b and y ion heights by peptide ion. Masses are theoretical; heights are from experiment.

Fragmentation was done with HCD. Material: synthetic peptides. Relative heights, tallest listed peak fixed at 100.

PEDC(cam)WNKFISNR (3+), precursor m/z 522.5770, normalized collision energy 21
(1077.45, 3) = b8
(930.38, 21) = b7
(802.28, 22) = b6
(764.44, 10) = y6
(734.84, 80) = y11^2+
(688.24, 15) = b5
(670.31, 100) = y10^2+
(636.35, 76) = y5
(612.80, 26) = y9^2+
(595.77, 17) = b9^2+
(539.23, 34) = b8^2+
(532.79, 4) = y8^2+
(502.16, 11) = b4
(489.28, 62) = y4
(465.69, 4) = b7^2+
(439.75, 9) = y7^2+
(382.72, 14) = y6^2+
(376.19, 49) = y3
(342.13, 15) = b3
(318.68, 20) = y5^2+
(227.10, 24) = b2
(175.12, 2) = y1

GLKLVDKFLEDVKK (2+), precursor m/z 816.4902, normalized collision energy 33
(1461.87, 4) = y12
(1357.77, 24) = b12
(1333.77, 39) = y11
(1258.70, 29) = b11
(1220.69, 71) = y10
(1143.68, 10) = b10
(1121.62, 61) = y9
(1014.63, 10) = b9
(1006.59, 43) = y8
(901.55, 12) = b8
(878.50, 31) = y7
(754.48, 8) = b7
(743.44, 10) = b13^2+
(731.43, 55) = y6
(679.39, 4) = b12^2+
(667.39, 18) = y11^2+
(629.86, 18) = b11^2+
(626.39, 22) = b6
(618.35, 20) = y5
(610.85, 6) = y10^2+
(511.36, 41) = b5
(489.30, 16) = y4
(412.29, 100) = b4
(374.28, 37) = y3
(299.21, 24) = b3
(275.21, 53) = y2
(171.11, 14) = b2
(147.11, 43) = y1

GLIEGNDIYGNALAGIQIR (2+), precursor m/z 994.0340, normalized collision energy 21
(1812.95, 3) = b18
(1703.87, 4) = y16
(1699.86, 3) = b17
(1574.83, 13) = y15
(1571.81, 14) = b16
(1517.81, 5) = y14
(1458.72, 3) = b15
(1403.76, 12) = y13
(1401.70, 13) = b14
(1330.66, 12) = b13
(1288.74, 14) = y12
(1217.58, 10) = b12
(1175.65, 73) = y11
(1146.54, 5) = b11
(1032.50, 4) = b10
(1012.59, 66) = y10
(975.48, 21) = b9
(955.57, 14) = y9
(908.98, 17) = y17^2+
(852.44, 28) = y16^2+
(841.53, 20) = y8
(812.41, 27) = b8
(787.92, 9) = y15^2+
(770.49, 34) = y7
(699.33, 18) = b7
(657.40, 72) = y6
(586.37, 89) = y5
(584.30, 6) = b6
(529.35, 13) = y4
(470.26, 5) = b5
(416.26, 100) = y3
(413.24, 16) = b4
(288.20, 22) = y2
(284.20, 16) = b3
(175.12, 23) = y1
(171.11, 3) = b2

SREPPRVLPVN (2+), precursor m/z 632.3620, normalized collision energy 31
(1020.58, 49) = y9
(891.54, 100) = y8
(566.34, 17) = b10^2+
(468.27, 34) = b8^2+
(373.18, 57) = b3
(362.20, 20) = b6^2+
(329.18, 37) = y3
(244.14, 40) = b2
(133.06, 37) = y1

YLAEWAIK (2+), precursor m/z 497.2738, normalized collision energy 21
(847.43, 1) = b7
(830.48, 12) = y7
(734.35, 1) = b6
(717.39, 100) = y6
(646.36, 7) = y5
(517.31, 4) = y4
(415.74, 2) = y7^2+
(348.19, 3) = b3
(277.15, 35) = b2
(260.20, 1) = y2
(147.11, 3) = y1